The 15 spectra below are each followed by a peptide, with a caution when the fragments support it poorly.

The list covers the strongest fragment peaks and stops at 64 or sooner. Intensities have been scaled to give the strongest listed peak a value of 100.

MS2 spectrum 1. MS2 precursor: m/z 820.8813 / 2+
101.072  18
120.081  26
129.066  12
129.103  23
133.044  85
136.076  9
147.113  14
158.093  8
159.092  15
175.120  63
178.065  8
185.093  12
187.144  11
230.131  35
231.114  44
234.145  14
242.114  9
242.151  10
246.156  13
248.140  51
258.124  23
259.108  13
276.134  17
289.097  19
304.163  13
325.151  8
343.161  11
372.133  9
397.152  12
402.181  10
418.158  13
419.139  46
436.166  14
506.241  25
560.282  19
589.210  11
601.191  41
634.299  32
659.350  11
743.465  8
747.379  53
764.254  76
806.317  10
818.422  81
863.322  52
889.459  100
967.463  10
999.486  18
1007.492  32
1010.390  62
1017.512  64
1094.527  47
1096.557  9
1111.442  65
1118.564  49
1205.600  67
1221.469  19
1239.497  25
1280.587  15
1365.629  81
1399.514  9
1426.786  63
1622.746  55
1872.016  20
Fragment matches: 101.072 a1, 120.081 imm. F, 133.044 imm. C(cam), 158.093 y1-17, 175.120 y1, 242.151 internal-LQ, 248.140 a2, 258.124 b2-18, 259.108 b2-17, 276.134 b2, 304.163 y2, 418.158 b3-18, 419.139 b3-17, 436.166 b3, 506.241 y4, 634.299 y5, 747.379 y6, 806.317 b7-17, 818.422 y7, 889.459 y8, 1017.512 y9, 1118.564 y10, 1205.600 y11, 1365.629 y12
Match: QFC(cam)STQAALQAMER
Match probability: 99%
Calculated mass: 1639.7447 Da | Mass error: +2.1 ppm | Share of listed intensity explained: 50%

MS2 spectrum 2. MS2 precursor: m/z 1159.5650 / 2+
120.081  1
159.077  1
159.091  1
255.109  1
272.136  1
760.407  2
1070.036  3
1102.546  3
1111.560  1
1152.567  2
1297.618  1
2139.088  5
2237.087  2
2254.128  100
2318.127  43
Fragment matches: 120.081 imm. F, 159.091 imm. W, 255.109 b2-17, 272.136 b2, 1111.560 y10, 2139.088 y20-64, 2318.127 p
Match: DRLSASSLTM(ox)ESFAFLWAGGR
Match probability: 60%
Other possibilities: anything else, 40%

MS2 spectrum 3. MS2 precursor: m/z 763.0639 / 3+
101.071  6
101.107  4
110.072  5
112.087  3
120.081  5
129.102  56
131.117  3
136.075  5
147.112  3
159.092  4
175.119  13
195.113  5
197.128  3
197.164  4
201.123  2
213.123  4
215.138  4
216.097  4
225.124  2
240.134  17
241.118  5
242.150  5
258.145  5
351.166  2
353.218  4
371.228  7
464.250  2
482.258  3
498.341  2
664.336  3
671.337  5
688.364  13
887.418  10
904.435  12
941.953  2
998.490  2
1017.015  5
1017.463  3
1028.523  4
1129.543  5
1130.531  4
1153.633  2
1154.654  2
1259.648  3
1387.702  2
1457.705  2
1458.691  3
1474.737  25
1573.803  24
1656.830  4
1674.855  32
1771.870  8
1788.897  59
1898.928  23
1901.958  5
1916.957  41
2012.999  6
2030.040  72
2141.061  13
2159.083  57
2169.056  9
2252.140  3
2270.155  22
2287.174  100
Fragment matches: 101.071 imm. Q, 101.107 a1, 112.087 imm. R-17, 159.092 imm. W, 175.119 y1, 201.123 internal-TV, 216.097 internal-NT, 240.134 b2-18, 241.118 b2-17, 242.150 internal-LQ, 258.145 b2, 353.218 b3-18, 371.228 b3, 482.258 b4-17, 671.337 y5-17, 688.364 y5, 887.418 y7-17, 904.435 y7, 1129.543 y9-17, 1259.648 y10, 1387.702 y11, 1457.705 y12-17, 1474.737 y12, 1573.803 y13, 1656.830 b15, 1674.855 y14, 1771.870 y15-17, 1788.897 y15, 1916.957 y16, 2012.999 y17-17, 2030.040 y17, 2141.061 y18-18, 2159.083 y18, 2287.174 p
Match: KELQNTVSQLLESEGWNRR
Match probability: 99%
Calculated mass: 2286.1717 Da | Mass error: -0.8 ppm | Share of listed intensity explained: 75%

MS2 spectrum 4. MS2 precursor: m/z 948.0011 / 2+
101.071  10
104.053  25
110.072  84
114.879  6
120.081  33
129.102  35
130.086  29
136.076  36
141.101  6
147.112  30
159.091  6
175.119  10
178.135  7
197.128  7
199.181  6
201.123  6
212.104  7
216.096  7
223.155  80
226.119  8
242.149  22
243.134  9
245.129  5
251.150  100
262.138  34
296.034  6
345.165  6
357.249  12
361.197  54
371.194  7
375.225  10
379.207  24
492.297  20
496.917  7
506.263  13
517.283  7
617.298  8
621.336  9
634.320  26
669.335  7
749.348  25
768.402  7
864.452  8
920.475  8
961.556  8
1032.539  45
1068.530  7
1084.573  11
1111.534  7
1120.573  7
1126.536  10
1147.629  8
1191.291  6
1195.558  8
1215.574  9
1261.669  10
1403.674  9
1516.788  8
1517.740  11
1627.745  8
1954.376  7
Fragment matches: 101.071 imm. Q, 104.053 imm. M, 110.072 imm. H, 129.102 y1-18, 130.086 y1-17, 147.112 y1, 223.155 a2, 242.149 internal-LQ, 243.134 internal-IE, 245.129 internal-MI, 251.150 b2, 262.138 y2, 361.197 b3-18, 371.194 internal-QIE, 375.225 y3, 379.207 b3, 492.297 b4, 506.263 y4, 517.283 b9^2+, 617.298 y5-17, 621.336 b5, 634.320 y5, 749.348 y6, 920.475 b8, 1032.539 y9, 1261.669 b11, 1516.788 y13
Match: HLQIEIEGLIDQMIDK
Match probability: 99%
Calculated mass: 1893.9870 Da | Mass error: +0.3 ppm | Share of listed intensity explained: 70%

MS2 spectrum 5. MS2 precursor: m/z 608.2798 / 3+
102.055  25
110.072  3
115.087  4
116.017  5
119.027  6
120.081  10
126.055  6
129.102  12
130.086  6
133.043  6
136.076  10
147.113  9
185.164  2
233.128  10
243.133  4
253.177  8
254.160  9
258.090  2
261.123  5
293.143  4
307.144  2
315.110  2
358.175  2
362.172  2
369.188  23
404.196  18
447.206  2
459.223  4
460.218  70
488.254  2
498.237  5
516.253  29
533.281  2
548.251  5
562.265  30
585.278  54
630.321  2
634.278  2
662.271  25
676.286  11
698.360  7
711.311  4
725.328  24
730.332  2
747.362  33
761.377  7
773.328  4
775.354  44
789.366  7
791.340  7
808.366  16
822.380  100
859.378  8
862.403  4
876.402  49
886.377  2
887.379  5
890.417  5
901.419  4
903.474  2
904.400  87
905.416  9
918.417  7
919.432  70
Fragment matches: 133.043 imm. C(cam), 233.128 a2, 261.123 b2, 358.175 b3, 460.218 y7^2+, 773.328 y13-17^2+, 886.377 b8-18, 901.419 y7-18, 919.432 y7
Match: M(ox)LPDC(cam)LSAEGELRC(cam)R
Match probability: 40%
Other possibilities: anything else, 60%

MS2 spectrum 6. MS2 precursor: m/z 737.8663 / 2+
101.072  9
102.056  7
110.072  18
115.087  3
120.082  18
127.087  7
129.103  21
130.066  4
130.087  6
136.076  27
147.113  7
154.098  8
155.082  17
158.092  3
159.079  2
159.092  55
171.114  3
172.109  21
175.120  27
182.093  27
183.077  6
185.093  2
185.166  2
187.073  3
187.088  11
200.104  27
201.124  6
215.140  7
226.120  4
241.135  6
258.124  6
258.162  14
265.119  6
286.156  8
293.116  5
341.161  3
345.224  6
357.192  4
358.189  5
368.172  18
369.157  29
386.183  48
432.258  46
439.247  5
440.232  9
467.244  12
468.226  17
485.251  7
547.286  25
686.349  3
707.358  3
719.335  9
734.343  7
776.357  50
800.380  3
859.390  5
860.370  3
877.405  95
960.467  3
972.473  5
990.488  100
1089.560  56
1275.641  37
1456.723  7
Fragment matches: 101.072 a1, 158.092 y1-17, 159.079 internal-TG, 159.092 imm. W, 171.114 internal-GI, 172.109 a2, 175.120 y1, 182.093 b2-18, 183.077 b2-17, 200.104 b2, 215.140 internal-IT, 258.124 internal-AW, 258.162 internal-WV-28, 286.156 internal-WV, 345.224 y3, 357.192 internal-AWV, 358.189 a3, 368.172 b3-18, 369.157 b3-17, 386.183 b3, 432.258 y4, 467.244 b4-18, 468.226 b4-17, 485.251 b4, 547.286 y5, 719.335 y7, 776.357 y8, 859.390 y9-18, 860.370 y9-17, 877.405 y9, 972.473 y10-18, 990.488 y10, 1089.560 y11, 1275.641 y12
Match: QAWVITGGDDSGIR
Match probability: 99%
Calculated mass: 1473.7212 Da | Mass error: -2.1 ppm | Share of listed intensity explained: 78%

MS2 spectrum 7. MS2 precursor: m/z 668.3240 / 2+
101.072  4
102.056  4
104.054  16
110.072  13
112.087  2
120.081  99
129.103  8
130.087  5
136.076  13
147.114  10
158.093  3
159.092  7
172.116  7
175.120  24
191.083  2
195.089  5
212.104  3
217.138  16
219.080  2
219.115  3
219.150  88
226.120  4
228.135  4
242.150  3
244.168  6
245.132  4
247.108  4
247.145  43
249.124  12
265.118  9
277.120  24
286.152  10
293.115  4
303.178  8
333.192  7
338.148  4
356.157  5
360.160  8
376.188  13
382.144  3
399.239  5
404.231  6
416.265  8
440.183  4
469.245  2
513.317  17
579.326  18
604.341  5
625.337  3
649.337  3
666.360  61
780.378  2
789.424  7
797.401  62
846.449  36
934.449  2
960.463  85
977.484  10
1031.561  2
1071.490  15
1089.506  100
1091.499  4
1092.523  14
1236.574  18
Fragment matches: 101.072 imm. Q, 102.056 imm. E, 104.054 imm. M, 112.087 imm. R-17, 120.081 imm. F, 136.076 imm. Y, 158.093 y1-17, 175.120 y1, 219.080 internal-MS, 219.150 a2, 242.150 internal-LQ, 247.145 b2, 249.124 internal-FE-28, 265.118 internal-EY-28, 277.120 internal-FE, 286.152 y2-17, 293.115 internal-EY, 303.178 y2, 376.188 b3, 382.144 internal-YMS, 399.239 y3-17, 416.265 y3, 440.183 internal-FEY, 579.326 y4, 649.337 y5-17, 666.360 y5, 780.378 y6-17, 797.401 y6, 960.463 y7, 1071.490 y8-18, 1089.506 y8, 1236.574 y9
Match: VFEYMSYLQR
Match probability: 99%
Calculated mass: 1334.6329 Da | Mass error: +0.4 ppm | Share of listed intensity explained: 77%

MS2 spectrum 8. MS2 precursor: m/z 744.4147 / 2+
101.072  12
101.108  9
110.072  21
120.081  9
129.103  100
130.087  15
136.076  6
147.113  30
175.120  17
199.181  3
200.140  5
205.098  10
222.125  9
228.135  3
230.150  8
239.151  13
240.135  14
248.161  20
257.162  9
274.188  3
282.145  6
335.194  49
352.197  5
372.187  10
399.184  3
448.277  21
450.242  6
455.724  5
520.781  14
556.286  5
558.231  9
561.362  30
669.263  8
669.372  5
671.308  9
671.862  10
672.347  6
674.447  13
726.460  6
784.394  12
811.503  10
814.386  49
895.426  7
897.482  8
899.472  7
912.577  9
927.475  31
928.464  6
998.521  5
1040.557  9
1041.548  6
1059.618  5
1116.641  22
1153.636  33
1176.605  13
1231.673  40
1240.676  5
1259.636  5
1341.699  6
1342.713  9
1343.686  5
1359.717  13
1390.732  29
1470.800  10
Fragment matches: 101.072 imm. Q, 101.108 a1, 110.072 imm. H, 120.081 imm. F, 129.103 y1-18, 130.087 y1-17, 147.113 y1, 205.098 internal-GF, 230.150 y2-18, 239.151 b2-18, 240.135 b2-17, 248.161 y2, 257.162 b2, 335.194 y3, 352.197 internal-THI, 372.187 b3, 399.184 b7-17^2+, 448.277 y4, 455.724 b8-17^2+, 520.781 b9^2+, 561.362 y5, 671.862 y12-17^2+, 674.447 y6, 811.503 y7, 814.386 b7, 899.472 a8, 927.475 b8, 1040.557 b9, 1059.618 y9, 1116.641 y10, 1153.636 b10, 1231.673 y11, 1240.676 b11, 1342.713 y12-17, 1359.717 y12
Match: KQDGFTHILLSTK
Match probability: 99%
Calculated mass: 1486.8144 Da | Mass error: +0.3 ppm | Share of listed intensity explained: 74%

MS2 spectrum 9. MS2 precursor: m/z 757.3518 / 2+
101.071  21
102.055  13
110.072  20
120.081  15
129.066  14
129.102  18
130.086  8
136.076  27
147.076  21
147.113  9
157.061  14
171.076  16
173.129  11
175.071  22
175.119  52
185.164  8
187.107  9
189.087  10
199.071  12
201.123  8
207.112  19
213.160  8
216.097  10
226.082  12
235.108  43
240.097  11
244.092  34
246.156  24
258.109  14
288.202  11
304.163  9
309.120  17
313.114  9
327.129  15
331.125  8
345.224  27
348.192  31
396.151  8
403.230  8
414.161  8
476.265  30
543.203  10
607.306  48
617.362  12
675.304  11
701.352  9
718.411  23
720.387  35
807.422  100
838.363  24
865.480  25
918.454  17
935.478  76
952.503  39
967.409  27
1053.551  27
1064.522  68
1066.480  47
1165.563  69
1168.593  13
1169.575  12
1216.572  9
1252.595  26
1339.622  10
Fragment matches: 101.071 imm. Q, 102.055 imm. E, 147.076 a2, 157.061 b2-18, 171.076 internal-ST-18, 173.129 internal-SL-28, 175.071 b2, 175.119 y1, 189.087 internal-ST, 201.123 internal-SL, 216.097 internal-QS, 240.097 internal-EQ-18, 244.092 b3-18, 258.109 internal-EQ, 288.202 y2, 331.125 b4-18, 345.224 y3, 476.265 y4, 607.306 y5, 720.387 y6, 807.422 y7, 918.454 y8-17, 935.478 y8, 1064.522 y9, 1165.563 y10, 1252.595 y11, 1339.622 y12
Match: SSSSTEQSLMMGLR
Match probability: 99%
Calculated mass: 1512.6912 Da | Mass error: -1.4 ppm | Share of listed intensity explained: 55%

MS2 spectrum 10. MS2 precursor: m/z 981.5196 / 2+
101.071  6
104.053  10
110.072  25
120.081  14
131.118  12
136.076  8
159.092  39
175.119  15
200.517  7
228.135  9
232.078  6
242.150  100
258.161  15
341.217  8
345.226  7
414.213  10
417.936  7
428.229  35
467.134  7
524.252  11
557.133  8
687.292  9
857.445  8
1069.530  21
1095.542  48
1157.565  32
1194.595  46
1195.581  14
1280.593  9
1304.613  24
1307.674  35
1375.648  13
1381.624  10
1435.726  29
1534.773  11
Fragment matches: 101.071 imm. Q, 136.076 imm. Y, 159.092 imm. W, 175.119 y1, 228.135 internal-VQ, 242.150 b2, 341.217 internal-VQL, 414.213 internal-QWV, 428.229 b3, 524.252 y4, 1095.542 y9, 1194.595 y10, 1307.674 y11, 1435.726 y12
Match: LQWVQLVDLTEIYGER
Match probability: 99%
Calculated mass: 1961.0258 Da | Mass error: -0.6 ppm | Share of listed intensity explained: 60%

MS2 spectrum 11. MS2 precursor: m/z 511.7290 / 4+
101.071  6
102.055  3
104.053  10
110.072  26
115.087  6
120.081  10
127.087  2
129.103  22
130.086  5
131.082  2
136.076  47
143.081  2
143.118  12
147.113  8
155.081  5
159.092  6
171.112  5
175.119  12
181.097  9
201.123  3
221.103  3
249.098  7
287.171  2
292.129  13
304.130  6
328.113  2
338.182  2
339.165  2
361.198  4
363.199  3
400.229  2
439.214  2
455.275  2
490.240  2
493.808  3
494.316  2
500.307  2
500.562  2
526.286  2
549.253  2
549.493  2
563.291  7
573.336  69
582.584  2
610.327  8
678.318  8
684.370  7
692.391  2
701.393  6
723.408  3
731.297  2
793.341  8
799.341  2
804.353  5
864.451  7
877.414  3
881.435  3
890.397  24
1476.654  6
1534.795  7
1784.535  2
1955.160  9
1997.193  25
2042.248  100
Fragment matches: 102.055 imm. E, 104.053 imm. M, 110.072 imm. H, 120.081 imm. F, 143.118 a2, 159.092 imm. W, 171.112 b2, 175.119 y1, 361.198 y2, 439.214 y7^2+, 490.240 y3, 804.353 y13^2+, 877.414 y7, 1476.654 y12
Match: AVEHMFEGEHGSKDEWR
Match probability: 90%
Calculated mass: 2042.8905 Da | Mass error: -1.7 ppm | Share of listed intensity explained: 18%

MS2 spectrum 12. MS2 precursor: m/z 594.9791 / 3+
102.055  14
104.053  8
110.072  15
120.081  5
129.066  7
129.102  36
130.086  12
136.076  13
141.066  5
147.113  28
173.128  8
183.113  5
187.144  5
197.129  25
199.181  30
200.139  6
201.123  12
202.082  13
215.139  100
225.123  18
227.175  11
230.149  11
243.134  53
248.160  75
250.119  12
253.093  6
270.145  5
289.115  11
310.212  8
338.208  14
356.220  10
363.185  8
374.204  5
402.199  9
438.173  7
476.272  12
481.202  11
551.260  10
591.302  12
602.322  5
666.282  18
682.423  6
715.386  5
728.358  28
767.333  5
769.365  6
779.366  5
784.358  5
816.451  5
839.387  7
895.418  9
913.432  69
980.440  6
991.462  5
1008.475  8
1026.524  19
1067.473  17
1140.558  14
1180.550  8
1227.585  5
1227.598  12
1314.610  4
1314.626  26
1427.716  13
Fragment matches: 102.055 a1, 110.072 imm. H, 129.102 y1-18, 130.086 y1-17, 147.113 y1, 173.128 internal-LS-28, 183.113 internal-LS-18, 199.181 internal-LI-28, 201.123 internal-LS, 202.082 internal-SN, 215.139 a2, 225.123 b2-18, 227.175 internal-LI, 230.149 y2-18, 243.134 b2, 248.160 y2, 253.093 internal-HD, 289.115 internal-SSN, 338.208 b3-18, 356.220 b3, 363.185 y3, 402.199 internal-LSSN, 438.173 internal-GQHD, 476.272 y4, 481.202 internal-HDLD, 591.302 y5, 728.358 y6, 839.387 y7-17, 895.418 y8-18, 913.432 y8, 1026.524 y9, 1140.558 y10, 1227.598 y11, 1314.626 y12, 1427.716 y13
Match: ELILSSNIGQHDLDTK
Match probability: 99%
Calculated mass: 1781.9159 Da | Mass error: -0.3 ppm | Share of listed intensity explained: 76%

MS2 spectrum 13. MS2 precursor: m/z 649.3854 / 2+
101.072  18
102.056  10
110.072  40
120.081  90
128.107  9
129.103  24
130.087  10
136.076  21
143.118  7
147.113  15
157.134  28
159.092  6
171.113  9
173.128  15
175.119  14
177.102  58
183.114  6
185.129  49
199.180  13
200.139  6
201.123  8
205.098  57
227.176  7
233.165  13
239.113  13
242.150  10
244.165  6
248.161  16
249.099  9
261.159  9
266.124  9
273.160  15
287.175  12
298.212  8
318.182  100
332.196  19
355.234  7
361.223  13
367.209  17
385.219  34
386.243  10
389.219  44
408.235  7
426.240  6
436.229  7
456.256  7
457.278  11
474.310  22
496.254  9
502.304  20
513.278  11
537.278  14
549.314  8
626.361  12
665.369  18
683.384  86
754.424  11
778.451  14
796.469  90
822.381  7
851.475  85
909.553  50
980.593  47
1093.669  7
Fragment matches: 101.072 imm. Q, 110.072 imm. H, 120.081 imm. F, 129.103 y1-18, 130.087 y1-17, 143.118 internal-LG-28, 147.113 y1, 157.134 internal-LA-28, 171.113 internal-LG, 177.102 a2, 185.129 internal-LA, 199.180 internal-LL-28, 205.098 b2, 227.176 internal-LL, 233.165 internal-FL-28, 239.113 internal-HT, 242.150 internal-LQ, 248.161 y2, 261.159 internal-FL, 266.124 internal-QH, 298.212 internal-LAL, 318.182 b3, 332.196 internal-FLA, 355.234 internal-ALLG, 361.223 a4, 367.209 y3-18, 385.219 y3, 389.219 b4, 436.229 internal-GLQH, 474.310 a5, 496.254 y4-17, 502.304 b5, 513.278 y4, 626.361 y5, 665.369 y6-18, 683.384 y6, 778.451 y7-18, 796.469 y7, 909.553 y8, 980.593 y9, 1093.669 y10
Match: GFLALLGLQHTK
Match probability: 99%
Calculated mass: 1296.7554 Da | Mass error: +0.6 ppm | Share of listed intensity explained: 79%

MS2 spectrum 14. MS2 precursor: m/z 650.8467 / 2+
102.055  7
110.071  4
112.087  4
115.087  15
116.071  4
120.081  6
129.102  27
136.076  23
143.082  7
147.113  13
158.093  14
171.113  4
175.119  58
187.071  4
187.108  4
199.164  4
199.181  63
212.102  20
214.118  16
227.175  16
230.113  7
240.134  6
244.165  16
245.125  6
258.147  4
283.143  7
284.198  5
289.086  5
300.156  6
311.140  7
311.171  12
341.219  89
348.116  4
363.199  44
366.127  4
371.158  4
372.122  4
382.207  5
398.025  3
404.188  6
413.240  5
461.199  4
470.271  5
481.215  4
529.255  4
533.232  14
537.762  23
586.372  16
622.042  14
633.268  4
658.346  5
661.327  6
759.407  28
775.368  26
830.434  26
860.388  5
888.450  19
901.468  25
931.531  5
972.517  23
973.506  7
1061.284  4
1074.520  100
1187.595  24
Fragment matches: 102.055 imm. E, 112.087 imm. R-17, 158.093 y1-17, 171.113 internal-IG, 175.119 y1, 187.071 internal-GE, 199.181 a2, 227.175 b2, 240.134 internal-KE-18, 258.147 internal-KE, 284.198 b3, 300.156 internal-IGE, 404.188 y3, 413.240 b4, 529.255 y9-17^2+, 533.232 y4, 537.762 y9^2+, 661.327 y5, 775.368 y6, 888.450 y7, 1074.520 y9, 1187.595 y10
Match: IIGELNKENDR
Match probability: 99%
Calculated mass: 1299.6783 Da | Mass error: +0.4 ppm | Share of listed intensity explained: 44%

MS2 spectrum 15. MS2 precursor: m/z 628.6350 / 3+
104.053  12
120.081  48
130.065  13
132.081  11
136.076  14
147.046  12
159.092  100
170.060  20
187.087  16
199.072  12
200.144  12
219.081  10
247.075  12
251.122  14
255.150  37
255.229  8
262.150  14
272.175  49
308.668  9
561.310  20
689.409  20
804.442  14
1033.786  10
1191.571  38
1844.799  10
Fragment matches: 104.053 imm. M, 120.081 imm. F, 159.092 imm. W, 219.081 internal-DM-28, 247.075 internal-DM, 262.150 y2, 272.175 a2, 561.310 y4, 689.409 y5, 804.442 y6, 1191.571 y9
Match: WLDMFSNWDKWLSR
Match probability: 90%
Calculated mass: 1882.8825 Da | Mass error: +0.4 ppm | Share of listed intensity explained: 63%

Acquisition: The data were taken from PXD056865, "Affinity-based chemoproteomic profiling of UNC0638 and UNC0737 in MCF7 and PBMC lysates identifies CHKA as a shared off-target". The sample was taken from Homo sapiens. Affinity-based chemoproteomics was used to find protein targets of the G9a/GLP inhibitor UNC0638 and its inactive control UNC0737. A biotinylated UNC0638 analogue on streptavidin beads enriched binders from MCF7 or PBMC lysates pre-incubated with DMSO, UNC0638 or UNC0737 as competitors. The protease here was trypsin. Spectra from Q Exactive. Where isotope peaks gave a fragment's charge, it was converted to its singly charged m/z.